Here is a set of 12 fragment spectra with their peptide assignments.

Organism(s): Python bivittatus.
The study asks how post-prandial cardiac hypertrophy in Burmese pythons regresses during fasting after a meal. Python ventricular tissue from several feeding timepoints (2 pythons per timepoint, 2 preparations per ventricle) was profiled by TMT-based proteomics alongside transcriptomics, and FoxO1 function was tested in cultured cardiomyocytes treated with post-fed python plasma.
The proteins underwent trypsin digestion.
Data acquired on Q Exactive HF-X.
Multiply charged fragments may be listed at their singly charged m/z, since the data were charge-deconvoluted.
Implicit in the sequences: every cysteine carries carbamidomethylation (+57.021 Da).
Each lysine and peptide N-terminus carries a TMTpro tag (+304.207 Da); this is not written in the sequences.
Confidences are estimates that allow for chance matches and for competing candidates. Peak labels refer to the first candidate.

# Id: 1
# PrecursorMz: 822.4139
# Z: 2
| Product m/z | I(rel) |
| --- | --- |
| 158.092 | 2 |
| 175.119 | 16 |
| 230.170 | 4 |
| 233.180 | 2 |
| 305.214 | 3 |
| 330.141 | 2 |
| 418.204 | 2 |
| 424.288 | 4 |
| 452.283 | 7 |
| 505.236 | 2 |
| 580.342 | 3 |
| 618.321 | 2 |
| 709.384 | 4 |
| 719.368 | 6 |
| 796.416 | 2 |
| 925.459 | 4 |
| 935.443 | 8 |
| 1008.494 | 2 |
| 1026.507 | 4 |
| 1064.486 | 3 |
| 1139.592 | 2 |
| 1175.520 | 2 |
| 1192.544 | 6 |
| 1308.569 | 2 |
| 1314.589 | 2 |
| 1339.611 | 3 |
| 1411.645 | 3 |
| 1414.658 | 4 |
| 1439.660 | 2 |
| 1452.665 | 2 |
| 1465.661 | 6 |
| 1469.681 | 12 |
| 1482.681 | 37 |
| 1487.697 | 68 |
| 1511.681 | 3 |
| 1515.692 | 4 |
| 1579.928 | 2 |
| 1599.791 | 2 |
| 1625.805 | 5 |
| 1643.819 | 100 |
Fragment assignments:
ion	m/z
y1	175.119
y4	418.204
y5	505.236
y6	618.321
y7	719.368
y9	935.443
y10	1064.486
y11	1192.544
b1	452.283
b2	580.342
b3	709.384
b4	796.416
b5	925.459
b6	1026.507
b7	1139.592
y1-NH3	158.092
y3-NH3	330.141
y11-NH3	1175.520
b6-H2O	1008.494
a1	424.288
p	1643.819
cleaved tag	305.214
Best candidate: FQESETLSAGDR (near certain)
Share of listed intensity explained: 53%
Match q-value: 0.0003

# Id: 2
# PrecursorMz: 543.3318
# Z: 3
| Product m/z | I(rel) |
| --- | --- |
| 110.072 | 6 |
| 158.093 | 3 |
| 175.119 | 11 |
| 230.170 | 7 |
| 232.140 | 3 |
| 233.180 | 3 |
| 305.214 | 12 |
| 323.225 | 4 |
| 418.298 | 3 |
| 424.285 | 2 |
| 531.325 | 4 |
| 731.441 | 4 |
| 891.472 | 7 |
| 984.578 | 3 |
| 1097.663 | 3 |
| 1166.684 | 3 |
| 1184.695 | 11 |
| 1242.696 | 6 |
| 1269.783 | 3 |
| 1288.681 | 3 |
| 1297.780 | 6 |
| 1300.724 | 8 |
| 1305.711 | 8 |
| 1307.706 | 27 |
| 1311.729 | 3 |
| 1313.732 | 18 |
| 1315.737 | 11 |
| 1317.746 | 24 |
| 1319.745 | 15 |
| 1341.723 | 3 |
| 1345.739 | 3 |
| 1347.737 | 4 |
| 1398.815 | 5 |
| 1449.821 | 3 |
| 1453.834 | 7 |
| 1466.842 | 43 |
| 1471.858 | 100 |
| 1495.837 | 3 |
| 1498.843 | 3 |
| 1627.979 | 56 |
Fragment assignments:
ion	m/z
y1	175.119
y2	232.140
y5	531.325
y7	731.441
y8	891.472
b3	984.578
b4	1097.663
b5	1184.695
b6	1297.780
y1-NH3	158.093
b5-H2O	1166.684
a6	1269.783
p	1627.979
cleaved tag	305.214
Best candidate: KCSLSLVGR (very likely)
Share of listed intensity explained: 29%
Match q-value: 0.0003

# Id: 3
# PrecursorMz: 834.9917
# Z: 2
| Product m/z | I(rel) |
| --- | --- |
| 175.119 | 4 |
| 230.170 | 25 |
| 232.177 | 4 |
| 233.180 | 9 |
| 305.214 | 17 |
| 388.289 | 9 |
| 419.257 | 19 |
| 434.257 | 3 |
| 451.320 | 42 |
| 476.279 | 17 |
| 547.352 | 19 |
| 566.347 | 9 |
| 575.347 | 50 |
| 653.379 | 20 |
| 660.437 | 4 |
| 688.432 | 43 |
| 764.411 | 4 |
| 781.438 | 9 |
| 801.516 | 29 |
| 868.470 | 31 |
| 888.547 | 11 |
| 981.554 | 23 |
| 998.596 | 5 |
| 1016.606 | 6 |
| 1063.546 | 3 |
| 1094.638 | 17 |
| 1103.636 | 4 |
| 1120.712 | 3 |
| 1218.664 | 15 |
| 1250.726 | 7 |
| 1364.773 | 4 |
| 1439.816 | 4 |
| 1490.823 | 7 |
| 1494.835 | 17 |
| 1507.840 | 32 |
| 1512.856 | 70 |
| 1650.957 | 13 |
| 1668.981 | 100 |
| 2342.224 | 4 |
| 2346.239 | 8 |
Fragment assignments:
ion	m/z
y1	451.320
y2	566.347
y3	653.379
y4	781.438
y5	868.470
y6	981.554
y7	1094.638
y9	1250.726
b1	419.257
b2	476.279
b3	575.347
b4	688.432
b5	801.516
b6	888.547
b7	1016.606
b8	1103.636
b9	1218.664
y4-NH3	764.411
b7-H2O	998.596
a3	547.352
a4	660.437
p	1668.981
cleaved tag	305.214
Best candidate: NGVILSQSDK (near certain)
Share of listed intensity explained: 69%
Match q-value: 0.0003

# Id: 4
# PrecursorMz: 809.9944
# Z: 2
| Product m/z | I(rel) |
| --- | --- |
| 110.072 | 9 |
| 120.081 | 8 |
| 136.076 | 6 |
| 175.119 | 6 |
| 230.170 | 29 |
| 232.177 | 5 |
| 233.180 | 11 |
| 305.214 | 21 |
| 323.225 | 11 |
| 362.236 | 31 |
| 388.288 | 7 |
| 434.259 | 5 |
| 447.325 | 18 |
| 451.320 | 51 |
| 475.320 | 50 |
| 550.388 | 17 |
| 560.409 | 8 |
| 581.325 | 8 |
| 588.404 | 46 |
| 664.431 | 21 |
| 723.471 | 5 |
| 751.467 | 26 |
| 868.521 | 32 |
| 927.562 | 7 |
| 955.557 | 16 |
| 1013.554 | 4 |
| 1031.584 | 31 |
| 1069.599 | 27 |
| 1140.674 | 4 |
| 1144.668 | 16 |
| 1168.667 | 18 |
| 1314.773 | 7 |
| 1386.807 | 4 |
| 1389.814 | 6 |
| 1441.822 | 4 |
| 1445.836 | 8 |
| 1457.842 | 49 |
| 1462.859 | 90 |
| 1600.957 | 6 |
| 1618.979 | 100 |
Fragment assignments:
ion	m/z
y1	451.320
y2	550.388
y3	664.431
y5	868.521
y6	1031.584
y7	1144.668
b1	362.236
b2	475.320
b3	588.404
b4	751.467
b6	955.557
b7	1069.599
b8	1168.667
a2	447.325
a3	560.409
a4	723.471
a6	927.562
a8	1140.674
p	1618.979
immonium F	120.081
immonium Y	136.076
cleaved tag	305.214
Best candidate: GIIYGFNVK (near certain)
Share of listed intensity explained: 68%
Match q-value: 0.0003

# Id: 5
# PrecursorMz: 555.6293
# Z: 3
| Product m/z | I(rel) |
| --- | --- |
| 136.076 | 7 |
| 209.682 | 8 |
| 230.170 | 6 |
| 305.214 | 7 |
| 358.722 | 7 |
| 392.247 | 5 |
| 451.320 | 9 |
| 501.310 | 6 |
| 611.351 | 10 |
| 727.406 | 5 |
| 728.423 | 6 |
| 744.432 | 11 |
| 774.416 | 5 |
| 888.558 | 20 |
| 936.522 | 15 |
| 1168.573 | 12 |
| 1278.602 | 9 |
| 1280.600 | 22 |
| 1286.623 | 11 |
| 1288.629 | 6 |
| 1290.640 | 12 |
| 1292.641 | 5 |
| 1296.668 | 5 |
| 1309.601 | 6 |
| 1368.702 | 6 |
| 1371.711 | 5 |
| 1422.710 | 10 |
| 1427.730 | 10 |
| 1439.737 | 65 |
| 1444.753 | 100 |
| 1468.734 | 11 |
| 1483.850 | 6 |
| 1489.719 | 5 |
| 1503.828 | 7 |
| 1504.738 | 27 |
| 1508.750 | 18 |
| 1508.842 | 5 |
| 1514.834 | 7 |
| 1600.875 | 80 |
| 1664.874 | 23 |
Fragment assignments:
ion	m/z
y1	451.320
y2	611.351
y3	774.416
b4	744.432
b2-NH3	501.310
b4-NH3	727.406
p	1664.874
immonium Y	136.076
cleaved tag	305.214
Best candidate: RGPEM(+15.99)YCK (very likely)
Share of listed intensity explained: 14%
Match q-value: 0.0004

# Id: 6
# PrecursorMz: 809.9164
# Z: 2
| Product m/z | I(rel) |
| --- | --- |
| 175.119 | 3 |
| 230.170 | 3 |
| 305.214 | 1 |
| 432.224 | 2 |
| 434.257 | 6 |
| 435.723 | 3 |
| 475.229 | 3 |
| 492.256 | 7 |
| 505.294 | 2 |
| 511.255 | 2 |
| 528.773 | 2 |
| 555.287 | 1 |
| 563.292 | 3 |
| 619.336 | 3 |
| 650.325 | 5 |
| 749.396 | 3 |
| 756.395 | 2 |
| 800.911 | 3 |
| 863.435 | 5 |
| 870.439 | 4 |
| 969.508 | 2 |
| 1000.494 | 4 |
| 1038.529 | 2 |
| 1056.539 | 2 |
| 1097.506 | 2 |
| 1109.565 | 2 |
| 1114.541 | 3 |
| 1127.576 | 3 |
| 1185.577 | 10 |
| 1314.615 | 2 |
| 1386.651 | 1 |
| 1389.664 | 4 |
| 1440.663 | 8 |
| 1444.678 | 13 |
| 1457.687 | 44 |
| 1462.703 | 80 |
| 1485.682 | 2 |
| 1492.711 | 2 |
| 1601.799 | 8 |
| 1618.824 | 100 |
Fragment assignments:
ion	m/z
y1	175.119
y4	492.256
y5	563.292
y6	650.325
y7	749.396
y8	863.435
y8(2+)	432.224
y9	1000.494
y10	1114.541
y11	1185.577
b1	434.257
b2	505.294
b3	619.336
b4	756.395
b5	870.439
b6	969.508
b7	1056.539
b7(2+)	528.773
b8	1127.576
y4-NH3	475.229
y10-NH3	1097.506
b7-H2O	1038.529
b8-H2O	1109.565
b8-H2O(2+)	555.287
p-H2O(2+)	800.911
p	1618.824
cleaved tag	305.214
Best candidate: EANHNVSAPYGR (near certain)
Share of listed intensity explained: 52%
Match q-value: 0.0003

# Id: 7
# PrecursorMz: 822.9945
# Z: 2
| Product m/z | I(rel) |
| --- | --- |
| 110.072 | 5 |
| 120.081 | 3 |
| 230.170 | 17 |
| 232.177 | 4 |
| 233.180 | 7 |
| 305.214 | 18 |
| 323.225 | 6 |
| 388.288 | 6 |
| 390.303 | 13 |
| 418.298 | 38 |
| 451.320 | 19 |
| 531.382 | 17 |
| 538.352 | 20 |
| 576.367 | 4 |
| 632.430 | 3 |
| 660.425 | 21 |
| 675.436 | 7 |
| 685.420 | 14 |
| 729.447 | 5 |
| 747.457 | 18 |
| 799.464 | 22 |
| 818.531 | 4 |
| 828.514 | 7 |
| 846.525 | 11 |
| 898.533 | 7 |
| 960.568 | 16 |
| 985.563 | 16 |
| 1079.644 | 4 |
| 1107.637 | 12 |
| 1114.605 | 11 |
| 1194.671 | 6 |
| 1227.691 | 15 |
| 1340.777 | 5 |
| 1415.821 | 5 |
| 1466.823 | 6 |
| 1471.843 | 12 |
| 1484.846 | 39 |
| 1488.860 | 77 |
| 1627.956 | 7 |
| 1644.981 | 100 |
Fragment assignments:
ion	m/z
y1	451.320
y2	538.352
y3	685.420
y4	799.464
y5	898.533
y6	985.563
y7	1114.605
y8	1227.691
b1	418.298
b2	531.382
b3	660.425
b4	747.457
b5	846.525
b6	960.568
b7	1107.637
b8	1194.671
b4-H2O	729.447
b5-H2O	828.514
a1	390.303
a3	632.430
a5	818.531
a7	1079.644
p	1644.981
immonium F	120.081
cleaved tag	305.214
Best candidate: LLESVNFSK (near certain)
Share of listed intensity explained: 67%
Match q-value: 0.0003

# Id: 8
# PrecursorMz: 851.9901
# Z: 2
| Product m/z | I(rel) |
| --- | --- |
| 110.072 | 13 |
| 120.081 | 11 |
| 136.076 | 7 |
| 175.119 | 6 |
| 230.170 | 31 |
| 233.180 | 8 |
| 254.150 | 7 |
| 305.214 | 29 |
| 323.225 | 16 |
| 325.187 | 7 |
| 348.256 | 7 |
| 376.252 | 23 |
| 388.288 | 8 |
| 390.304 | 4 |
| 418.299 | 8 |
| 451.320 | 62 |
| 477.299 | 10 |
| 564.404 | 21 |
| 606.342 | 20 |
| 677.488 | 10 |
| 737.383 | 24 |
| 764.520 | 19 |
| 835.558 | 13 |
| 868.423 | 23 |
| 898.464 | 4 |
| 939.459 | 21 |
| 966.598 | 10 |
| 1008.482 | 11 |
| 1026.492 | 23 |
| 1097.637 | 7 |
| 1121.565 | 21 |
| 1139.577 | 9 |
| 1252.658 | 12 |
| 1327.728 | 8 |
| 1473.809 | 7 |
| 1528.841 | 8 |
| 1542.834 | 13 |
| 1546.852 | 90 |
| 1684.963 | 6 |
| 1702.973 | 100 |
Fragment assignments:
ion	m/z
y1	451.320
y2	564.404
y3	677.488
y4	764.520
y5	835.558
y6	966.598
y7	1097.637
y9	1327.728
b1	376.252
b2	477.299
b3	606.342
b4	737.383
b5	868.423
b6	939.459
b7	1026.492
b8	1139.577
b9	1252.658
b7-H2O	1008.482
b8-H2O	1121.565
a1	348.256
p	1702.973
cleaved tag	305.214
Best candidate: ATEMMASLLK (near certain)
Share of listed intensity explained: 66%
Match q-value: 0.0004

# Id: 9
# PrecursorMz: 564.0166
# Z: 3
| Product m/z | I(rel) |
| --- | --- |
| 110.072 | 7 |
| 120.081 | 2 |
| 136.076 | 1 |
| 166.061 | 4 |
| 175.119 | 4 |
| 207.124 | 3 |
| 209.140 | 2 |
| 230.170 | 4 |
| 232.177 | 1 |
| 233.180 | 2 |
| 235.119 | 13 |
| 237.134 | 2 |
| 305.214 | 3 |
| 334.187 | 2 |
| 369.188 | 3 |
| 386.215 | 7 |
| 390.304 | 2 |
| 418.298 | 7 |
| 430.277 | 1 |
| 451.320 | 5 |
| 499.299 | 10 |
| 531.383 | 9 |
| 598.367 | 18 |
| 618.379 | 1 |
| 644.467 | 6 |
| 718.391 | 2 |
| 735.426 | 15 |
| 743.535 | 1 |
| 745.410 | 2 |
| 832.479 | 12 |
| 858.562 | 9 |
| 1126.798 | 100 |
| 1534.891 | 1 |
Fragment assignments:
ion	m/z
y1	175.119
y3	386.215
y4	499.299
y5	598.367
y6	735.426
y7	832.479
b1	418.298
b2	531.383
b3	644.467
b4	743.535
b5	858.562
y3-NH3	369.188
a1	390.304
PH-CO internal	207.124
HV-CO internal	209.140
PH internal	235.119
HV internal	237.134
PHV internal	334.187
immonium H	110.072
cleaved tag	305.214
Best candidate: ILIVDPHVIPNR (near certain)
Share of listed intensity explained: 52%
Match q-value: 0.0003

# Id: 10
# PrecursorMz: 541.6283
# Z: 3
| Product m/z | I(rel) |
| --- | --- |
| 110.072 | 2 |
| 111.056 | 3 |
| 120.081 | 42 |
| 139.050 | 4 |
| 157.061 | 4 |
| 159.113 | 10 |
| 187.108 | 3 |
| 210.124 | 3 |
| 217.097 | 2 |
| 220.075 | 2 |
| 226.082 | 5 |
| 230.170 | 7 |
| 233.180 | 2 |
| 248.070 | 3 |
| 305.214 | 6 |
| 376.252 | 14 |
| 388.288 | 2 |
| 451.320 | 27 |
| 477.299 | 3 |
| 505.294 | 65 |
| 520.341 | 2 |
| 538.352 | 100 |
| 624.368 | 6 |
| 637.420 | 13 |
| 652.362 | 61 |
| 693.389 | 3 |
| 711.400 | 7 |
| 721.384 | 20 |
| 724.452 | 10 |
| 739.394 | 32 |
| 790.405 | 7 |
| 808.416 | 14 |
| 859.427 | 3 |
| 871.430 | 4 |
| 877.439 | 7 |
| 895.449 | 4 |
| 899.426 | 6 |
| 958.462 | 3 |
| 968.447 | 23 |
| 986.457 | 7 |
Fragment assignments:
ion	m/z
y1	451.320
y2	538.352
y3	637.420
y4	724.452
b1	376.252
b2	505.294
b3	652.362
b4	739.394
b5	899.426
b6	986.457
y2-H2O	520.341
b4-H2O	721.384
b6-H2O	968.447
a2	477.299
a3	624.368
a4	711.400
a5	871.430
a6	958.462
SV-CO internal	159.113
SV internal	187.108
SC-CO internal	220.075
SC internal	248.070
immonium F	120.081
cleaved tag	305.214
Best candidate: AEFSCSVSK (near certain)
Share of listed intensity explained: 86%
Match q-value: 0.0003

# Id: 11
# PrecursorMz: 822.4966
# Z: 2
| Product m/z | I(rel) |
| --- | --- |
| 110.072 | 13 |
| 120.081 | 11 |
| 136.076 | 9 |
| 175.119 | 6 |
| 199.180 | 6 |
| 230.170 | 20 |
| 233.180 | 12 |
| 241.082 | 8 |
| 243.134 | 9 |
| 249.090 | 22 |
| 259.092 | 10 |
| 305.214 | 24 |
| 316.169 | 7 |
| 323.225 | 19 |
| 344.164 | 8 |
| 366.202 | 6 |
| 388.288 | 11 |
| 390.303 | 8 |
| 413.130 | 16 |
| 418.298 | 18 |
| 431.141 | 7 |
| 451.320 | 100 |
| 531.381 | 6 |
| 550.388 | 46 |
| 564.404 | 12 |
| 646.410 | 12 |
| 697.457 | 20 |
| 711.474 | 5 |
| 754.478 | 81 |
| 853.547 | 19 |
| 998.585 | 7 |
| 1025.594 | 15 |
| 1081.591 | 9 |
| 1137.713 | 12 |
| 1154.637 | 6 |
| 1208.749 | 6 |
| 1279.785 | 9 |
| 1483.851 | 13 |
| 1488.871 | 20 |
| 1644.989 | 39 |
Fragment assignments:
ion	m/z
y1	451.320
y2	564.404
y3	711.474
y6	998.585
b1	418.298
b2	531.381
b3	646.410
a1	390.303
immonium F	120.081
cleaved tag	305.214
Best candidate: ILDSAEFIK (near certain)
Share of listed intensity explained: 29%
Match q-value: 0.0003

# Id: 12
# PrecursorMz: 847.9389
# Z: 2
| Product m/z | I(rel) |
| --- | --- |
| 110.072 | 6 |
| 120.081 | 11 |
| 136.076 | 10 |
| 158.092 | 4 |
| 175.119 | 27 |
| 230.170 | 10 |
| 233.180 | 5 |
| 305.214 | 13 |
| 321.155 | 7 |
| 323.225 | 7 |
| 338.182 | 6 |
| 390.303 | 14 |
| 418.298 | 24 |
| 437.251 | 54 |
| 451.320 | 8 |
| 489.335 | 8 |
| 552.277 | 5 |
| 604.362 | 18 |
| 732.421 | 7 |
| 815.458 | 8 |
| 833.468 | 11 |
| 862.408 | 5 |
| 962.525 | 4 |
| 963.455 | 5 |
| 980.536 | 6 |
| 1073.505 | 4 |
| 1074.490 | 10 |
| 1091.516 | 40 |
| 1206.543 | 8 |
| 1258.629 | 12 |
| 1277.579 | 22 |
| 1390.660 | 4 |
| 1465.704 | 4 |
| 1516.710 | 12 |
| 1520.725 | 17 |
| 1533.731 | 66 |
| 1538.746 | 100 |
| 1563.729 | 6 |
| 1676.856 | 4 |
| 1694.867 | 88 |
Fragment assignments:
ion	m/z
y1	175.119
y2	338.182
y3	437.251
y4	552.277
y6	862.408
y7	963.455
y8	1091.516
y9	1206.543
y10	1277.579
b1	418.298
b2	489.335
b3	604.362
b4	732.421
b5	833.468
b6	980.536
b8	1258.629
y1-NH3	158.092
y2-NH3	321.155
y8-H2O	1073.505
y8-NH3	1074.490
b5-H2O	815.458
b6-H2O	962.525
a1	390.303
p	1694.867
immonium F	120.081
immonium Y	136.076
cleaved tag	305.214
Best candidate: IADQTFYDVYR (near certain)
Share of listed intensity explained: 63%
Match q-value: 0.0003